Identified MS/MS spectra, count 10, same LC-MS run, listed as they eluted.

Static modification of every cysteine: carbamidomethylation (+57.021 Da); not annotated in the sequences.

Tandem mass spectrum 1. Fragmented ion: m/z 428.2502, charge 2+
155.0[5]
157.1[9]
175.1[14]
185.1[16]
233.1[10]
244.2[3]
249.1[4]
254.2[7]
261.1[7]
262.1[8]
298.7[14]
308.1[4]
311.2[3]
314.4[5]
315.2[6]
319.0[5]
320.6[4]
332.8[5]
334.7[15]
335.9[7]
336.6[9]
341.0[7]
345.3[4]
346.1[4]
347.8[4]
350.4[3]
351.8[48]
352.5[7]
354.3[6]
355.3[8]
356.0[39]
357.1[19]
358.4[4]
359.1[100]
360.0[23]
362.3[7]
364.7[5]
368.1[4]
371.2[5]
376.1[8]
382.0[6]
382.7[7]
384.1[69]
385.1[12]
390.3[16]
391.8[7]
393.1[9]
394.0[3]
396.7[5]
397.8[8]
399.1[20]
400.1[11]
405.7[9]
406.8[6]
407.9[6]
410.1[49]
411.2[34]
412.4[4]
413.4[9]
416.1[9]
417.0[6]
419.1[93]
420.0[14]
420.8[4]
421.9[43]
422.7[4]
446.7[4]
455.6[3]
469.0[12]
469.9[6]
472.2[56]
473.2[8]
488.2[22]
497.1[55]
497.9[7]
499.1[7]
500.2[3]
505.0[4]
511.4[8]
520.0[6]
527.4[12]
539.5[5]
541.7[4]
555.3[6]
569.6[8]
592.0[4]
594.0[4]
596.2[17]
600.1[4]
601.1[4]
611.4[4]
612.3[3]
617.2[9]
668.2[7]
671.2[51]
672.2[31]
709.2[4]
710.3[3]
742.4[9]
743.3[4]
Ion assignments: 472.2 y4, 671.2 y6, 742.4 y7, 185.1 b2, 384.1 b4, 499.1 b5, 596.2 b6, 709.2 b7, 157.1 a2, 419.1 p-H2O(2+), 385.1 b4 M+1, 473.2 y4 M+1, 500.2 b5 M+1, 743.3 y7 M+1
Match: LAAQDPLK (confident)

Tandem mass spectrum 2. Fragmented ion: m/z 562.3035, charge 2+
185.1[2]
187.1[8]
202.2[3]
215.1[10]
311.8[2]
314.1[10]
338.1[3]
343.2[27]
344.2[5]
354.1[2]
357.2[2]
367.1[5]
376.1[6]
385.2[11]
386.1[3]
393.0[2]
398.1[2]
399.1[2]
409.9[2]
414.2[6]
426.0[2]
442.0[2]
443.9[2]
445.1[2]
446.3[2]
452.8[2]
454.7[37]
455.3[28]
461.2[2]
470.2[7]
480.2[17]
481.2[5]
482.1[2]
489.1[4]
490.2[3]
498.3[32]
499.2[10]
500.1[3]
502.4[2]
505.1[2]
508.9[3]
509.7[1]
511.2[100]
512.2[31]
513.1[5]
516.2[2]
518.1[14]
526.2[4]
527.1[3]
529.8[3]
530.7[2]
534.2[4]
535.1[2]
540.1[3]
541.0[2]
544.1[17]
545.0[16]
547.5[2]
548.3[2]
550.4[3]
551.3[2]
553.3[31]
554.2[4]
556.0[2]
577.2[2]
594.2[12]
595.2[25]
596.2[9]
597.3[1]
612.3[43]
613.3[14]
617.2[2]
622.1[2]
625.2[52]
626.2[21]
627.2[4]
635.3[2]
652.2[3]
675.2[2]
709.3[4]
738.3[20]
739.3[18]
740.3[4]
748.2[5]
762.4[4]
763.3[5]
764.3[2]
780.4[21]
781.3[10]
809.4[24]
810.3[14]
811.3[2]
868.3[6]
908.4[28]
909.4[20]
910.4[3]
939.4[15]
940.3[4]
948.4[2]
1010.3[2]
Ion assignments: 376.1 y3, 652.2 y5, 868.3 y7, 939.4 y8, 185.1 b2, 385.2 b4, 748.2 b7, 367.1 b4-H2O, 553.3 p-H2O(2+), 386.1 b4 M+1, 940.3 y8 M+1
Match: LAAESYLTQK (fairly confident)

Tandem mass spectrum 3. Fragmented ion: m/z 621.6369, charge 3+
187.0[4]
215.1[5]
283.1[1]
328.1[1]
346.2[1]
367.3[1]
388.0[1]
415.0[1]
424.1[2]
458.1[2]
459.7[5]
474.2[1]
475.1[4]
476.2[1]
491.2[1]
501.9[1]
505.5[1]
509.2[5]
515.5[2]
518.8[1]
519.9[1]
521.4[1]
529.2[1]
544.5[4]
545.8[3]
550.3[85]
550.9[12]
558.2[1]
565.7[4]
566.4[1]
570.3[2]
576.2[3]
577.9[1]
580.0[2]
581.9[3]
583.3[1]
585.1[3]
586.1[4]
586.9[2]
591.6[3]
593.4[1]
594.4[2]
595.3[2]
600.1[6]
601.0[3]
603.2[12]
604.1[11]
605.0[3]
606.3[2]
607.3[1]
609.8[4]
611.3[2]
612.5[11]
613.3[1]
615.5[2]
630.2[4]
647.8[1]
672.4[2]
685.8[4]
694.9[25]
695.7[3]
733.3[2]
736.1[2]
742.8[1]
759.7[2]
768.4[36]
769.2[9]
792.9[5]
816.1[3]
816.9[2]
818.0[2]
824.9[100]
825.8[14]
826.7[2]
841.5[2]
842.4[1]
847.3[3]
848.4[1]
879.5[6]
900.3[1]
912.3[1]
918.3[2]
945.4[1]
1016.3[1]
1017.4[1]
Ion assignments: 847.3 y7, 918.3 y8, 459.7 y8(2+), 630.2 y11(2+), 694.9 y12(2+), 768.4 y13(2+), 824.9 y14(2+), 550.3 y14(3+), 215.1 b2, 475.1 b4, 586.1 b5-H2O, 187.0 a2, 476.2 b4 M+1, 586.9 b5-H2O M+1, 848.4 y7 M+1
Match: DVLM[+15.9949]EEIVANYHANTK (confident)

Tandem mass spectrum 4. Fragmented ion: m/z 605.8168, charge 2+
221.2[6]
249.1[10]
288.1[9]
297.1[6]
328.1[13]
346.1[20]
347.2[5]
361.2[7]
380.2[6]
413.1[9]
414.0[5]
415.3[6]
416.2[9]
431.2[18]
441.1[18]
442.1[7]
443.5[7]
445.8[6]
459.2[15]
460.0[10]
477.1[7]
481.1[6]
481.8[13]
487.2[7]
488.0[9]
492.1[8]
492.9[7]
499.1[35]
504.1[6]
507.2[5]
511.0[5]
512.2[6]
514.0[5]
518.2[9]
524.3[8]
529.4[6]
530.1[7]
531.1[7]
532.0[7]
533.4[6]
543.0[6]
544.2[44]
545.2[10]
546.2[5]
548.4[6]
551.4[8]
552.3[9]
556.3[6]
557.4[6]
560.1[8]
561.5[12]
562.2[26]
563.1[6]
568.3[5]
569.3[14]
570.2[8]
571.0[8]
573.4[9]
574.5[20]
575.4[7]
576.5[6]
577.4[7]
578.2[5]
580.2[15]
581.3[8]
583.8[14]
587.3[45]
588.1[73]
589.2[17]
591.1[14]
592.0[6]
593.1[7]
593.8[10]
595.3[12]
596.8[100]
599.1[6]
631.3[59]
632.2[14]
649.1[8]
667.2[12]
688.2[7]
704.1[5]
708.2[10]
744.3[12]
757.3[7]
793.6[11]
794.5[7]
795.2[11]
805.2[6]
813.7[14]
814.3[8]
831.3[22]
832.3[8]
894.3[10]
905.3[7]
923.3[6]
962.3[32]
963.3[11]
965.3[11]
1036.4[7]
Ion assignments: 288.1 y2, 416.2 y3, 487.2 y4, 544.2 y5, 631.3 y6, 744.3 y7, 831.3 y8, 962.3 y9, 481.8 y9(2+), 249.1 b2, 380.2 b3, 580.2 b5, 667.2 b6, 795.2 b8, 923.3 b9, 1036.4 b10, 814.3 y8-NH3, 562.2 b5-H2O, 649.1 b6-H2O, 905.3 b9-H2O, 596.8 p-H2O(2+), 545.2 y5 M+1, 563.1 b5-H2O M+1, 632.2 y6 M+1, 832.3 y8 M+1, 963.3 y9 M+1
Match: TFMSISGAQIR (confident)

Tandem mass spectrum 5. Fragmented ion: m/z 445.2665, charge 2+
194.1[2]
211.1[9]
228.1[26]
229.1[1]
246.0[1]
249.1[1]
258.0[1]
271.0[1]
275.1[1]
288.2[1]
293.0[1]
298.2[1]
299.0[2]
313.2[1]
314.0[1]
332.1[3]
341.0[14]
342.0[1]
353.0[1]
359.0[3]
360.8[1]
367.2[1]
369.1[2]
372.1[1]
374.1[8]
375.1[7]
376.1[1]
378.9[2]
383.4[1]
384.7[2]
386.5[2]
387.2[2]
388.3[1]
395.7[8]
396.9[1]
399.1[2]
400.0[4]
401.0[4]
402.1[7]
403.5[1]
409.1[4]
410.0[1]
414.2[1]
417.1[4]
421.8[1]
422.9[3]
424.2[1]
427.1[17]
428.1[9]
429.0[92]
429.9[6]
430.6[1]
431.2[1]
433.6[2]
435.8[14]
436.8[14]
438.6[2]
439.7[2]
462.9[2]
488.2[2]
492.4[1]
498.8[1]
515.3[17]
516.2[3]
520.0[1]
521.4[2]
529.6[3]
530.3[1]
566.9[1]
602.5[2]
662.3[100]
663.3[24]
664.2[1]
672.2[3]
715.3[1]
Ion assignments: 402.1 y3, 515.3 y4, 662.3 y5, 395.7 y6(2+), 228.1 b2, 375.1 b3, 488.2 b4, 211.1 b2-NH3, 376.1 b3 M+1, 516.2 y4 M+1, 663.3 y5 M+1
Match: VQFLNIR (confident)

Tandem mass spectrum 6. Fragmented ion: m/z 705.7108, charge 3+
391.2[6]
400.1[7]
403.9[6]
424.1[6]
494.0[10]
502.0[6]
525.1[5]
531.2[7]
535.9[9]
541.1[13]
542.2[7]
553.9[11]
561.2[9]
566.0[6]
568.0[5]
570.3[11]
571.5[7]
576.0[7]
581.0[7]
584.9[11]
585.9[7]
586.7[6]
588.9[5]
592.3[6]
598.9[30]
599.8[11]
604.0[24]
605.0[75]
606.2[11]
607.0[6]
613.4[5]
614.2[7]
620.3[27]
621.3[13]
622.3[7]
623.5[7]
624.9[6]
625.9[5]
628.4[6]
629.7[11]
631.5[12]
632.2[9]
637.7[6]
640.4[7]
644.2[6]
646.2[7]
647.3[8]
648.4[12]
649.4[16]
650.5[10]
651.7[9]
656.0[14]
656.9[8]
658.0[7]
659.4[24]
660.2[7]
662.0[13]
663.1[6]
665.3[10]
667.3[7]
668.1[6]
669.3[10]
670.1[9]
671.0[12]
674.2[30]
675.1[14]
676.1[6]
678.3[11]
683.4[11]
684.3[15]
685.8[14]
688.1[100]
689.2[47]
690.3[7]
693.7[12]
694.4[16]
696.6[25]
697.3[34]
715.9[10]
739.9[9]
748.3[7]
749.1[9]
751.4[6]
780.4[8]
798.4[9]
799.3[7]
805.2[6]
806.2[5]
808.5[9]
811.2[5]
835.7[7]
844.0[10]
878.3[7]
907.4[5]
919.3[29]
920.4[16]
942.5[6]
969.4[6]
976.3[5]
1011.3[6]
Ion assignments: 424.1 y3, 620.3 y5, 919.3 y8, 659.4 y12(2+), 715.9 y13(2+), 808.5 y15(2+), 844.0 y16(2+), 614.2 b6, 798.4 b8, 969.4 b10, 598.9 b12(2+), 656.0 b13(2+), 684.3 b14(2+), 621.3 y5 M+1, 920.4 y8 M+1
Match: LTTIANALGNNINGQPVNYK (fairly confident)

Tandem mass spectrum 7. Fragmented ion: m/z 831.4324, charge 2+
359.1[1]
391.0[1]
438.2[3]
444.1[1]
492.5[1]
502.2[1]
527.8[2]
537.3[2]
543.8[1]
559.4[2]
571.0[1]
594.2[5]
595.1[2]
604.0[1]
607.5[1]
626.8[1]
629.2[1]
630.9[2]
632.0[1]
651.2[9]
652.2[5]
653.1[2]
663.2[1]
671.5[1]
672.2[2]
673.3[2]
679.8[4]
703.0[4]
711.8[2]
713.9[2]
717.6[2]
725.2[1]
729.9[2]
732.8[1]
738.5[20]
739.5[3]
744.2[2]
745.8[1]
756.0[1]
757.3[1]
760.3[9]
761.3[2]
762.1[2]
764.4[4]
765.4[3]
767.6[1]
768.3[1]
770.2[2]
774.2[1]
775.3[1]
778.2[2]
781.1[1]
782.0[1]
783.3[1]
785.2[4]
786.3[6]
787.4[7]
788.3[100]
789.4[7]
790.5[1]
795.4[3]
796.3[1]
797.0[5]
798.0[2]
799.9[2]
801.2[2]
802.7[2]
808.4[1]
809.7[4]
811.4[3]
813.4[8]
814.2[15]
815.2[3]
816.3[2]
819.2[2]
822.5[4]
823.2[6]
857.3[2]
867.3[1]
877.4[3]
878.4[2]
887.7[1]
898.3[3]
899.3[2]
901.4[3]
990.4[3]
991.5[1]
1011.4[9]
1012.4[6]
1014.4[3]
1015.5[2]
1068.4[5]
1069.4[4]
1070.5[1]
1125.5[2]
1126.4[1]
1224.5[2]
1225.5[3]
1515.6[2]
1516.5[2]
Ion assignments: 438.2 y3, 594.2 y5, 651.2 y6, 764.4 y7, 877.4 y8, 990.4 y9, 738.5 y13(2+), 672.2 b6, 785.2 b7, 898.3 b8, 1011.4 b9, 1068.4 b10, 822.5 p-H2O(2+), 595.1 y5 M+1, 652.2 y6 M+1, 765.4 y7 M+1, 899.3 b8 M+1, 991.5 y9 M+1, 1012.4 b9 M+1, 1069.4 b10 M+1
Match: DAPCEVILLGGVYQK (confident)

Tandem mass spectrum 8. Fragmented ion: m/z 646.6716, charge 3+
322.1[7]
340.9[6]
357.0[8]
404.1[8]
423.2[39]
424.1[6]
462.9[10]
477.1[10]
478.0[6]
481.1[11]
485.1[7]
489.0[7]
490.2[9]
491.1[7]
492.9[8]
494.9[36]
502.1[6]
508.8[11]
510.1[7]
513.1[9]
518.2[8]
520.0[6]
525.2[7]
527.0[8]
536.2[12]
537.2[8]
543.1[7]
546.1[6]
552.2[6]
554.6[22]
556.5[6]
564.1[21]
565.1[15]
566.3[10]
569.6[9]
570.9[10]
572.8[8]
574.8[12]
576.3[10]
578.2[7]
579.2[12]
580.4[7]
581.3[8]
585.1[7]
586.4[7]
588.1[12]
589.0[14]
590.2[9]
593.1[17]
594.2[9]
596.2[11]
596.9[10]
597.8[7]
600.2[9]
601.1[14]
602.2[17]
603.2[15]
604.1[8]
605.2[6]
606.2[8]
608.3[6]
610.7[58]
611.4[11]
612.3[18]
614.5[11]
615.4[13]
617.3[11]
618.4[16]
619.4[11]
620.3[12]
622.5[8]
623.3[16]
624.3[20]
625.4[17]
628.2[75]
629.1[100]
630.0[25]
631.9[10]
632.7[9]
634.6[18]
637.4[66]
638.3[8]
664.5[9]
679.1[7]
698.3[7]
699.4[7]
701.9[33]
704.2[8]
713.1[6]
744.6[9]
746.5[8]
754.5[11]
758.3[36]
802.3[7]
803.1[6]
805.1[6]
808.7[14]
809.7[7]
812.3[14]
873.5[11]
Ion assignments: 322.1 y2, 423.2 y3, 536.2 y4, 620.3 y10(2+), 513.1 b6, 628.2 b7, 699.4 b8, 812.3 b9, 701.9 b14(2+), 758.3 b15(2+), 424.1 y3 M+1
Match: IGASAIDALSDQM[+15.9949]LITFR (confident)

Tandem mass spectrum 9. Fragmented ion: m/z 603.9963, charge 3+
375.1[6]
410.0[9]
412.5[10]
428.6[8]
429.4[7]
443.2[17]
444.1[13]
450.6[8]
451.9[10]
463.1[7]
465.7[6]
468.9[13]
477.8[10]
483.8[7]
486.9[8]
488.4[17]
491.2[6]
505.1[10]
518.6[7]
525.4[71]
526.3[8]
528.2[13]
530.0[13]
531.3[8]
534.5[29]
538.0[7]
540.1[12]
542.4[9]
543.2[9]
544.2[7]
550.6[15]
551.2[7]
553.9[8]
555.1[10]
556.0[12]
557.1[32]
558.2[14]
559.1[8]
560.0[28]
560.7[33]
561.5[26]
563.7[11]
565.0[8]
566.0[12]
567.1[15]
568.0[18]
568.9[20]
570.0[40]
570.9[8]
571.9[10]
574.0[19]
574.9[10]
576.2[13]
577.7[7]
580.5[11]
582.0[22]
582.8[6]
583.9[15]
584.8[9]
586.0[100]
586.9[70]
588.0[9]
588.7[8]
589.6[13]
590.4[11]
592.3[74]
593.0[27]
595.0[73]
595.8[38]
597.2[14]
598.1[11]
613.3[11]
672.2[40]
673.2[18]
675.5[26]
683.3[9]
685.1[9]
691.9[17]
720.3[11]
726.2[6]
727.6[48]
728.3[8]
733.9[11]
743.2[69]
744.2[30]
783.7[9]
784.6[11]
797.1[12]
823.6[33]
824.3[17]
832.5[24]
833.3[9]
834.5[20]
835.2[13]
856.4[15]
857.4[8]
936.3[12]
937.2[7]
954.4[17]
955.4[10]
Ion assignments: 443.2 y4, 557.1 y5, 672.2 y6, 743.2 y7, 856.4 y8, 542.4 y10(2+), 691.9 y13(2+), 727.6 y14(2+), 834.5 y16(2+), 954.4 b10, 477.8 b10(2+), 534.5 b11(2+), 570.0 b12(2+), 797.1 b16(2+), 832.5 b17(2+), 726.2 y7-NH3, 560.7 b12-H2O(2+), 823.6 b17-H2O(2+), 558.2 y5 M+1, 673.2 y6 M+1, 744.2 y7 M+1, 857.4 y8 M+1, 955.4 b10 M+1
Match: AATLADAINLLADNPQAK (confident)

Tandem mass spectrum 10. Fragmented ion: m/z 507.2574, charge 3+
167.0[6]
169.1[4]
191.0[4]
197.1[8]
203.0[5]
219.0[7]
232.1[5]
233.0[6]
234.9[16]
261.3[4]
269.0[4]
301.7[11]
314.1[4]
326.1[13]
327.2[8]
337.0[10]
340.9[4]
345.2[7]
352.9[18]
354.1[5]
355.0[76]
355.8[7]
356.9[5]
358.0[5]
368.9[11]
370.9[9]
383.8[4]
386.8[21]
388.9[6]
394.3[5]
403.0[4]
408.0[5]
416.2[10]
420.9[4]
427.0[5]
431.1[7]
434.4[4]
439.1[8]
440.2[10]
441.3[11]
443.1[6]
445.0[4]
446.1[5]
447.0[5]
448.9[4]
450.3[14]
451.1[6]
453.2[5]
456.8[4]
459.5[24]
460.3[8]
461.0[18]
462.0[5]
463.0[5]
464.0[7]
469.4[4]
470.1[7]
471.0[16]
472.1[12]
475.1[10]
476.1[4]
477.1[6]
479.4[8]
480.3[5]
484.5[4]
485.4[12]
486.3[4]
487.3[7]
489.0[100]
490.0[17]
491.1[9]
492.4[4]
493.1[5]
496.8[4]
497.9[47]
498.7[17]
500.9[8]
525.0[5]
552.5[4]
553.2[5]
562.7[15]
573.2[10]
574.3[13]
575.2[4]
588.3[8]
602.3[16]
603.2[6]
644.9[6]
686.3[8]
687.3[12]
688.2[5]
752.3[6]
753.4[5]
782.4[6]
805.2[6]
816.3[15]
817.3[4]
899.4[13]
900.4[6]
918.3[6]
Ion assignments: 232.1 y2, 345.2 y3, 416.2 y4, 602.3 y5, 301.7 y5(2+), 805.2 b7, 918.3 b8, 588.3 b10(2+), 603.2 y5 M+1
Match: SETVDCLIWAIGR (fairly confident)

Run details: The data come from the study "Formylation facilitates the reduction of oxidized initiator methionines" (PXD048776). The origin of the sample is Escherichia coli. Sample details: method: C18 nanoLC, Orbitrap Fusion Lumos, positive mode, DDA CID. Protein digestion was performed with trypsin. The fragments were produced by CID. Fragment m/z values are accurate only to about 0.5.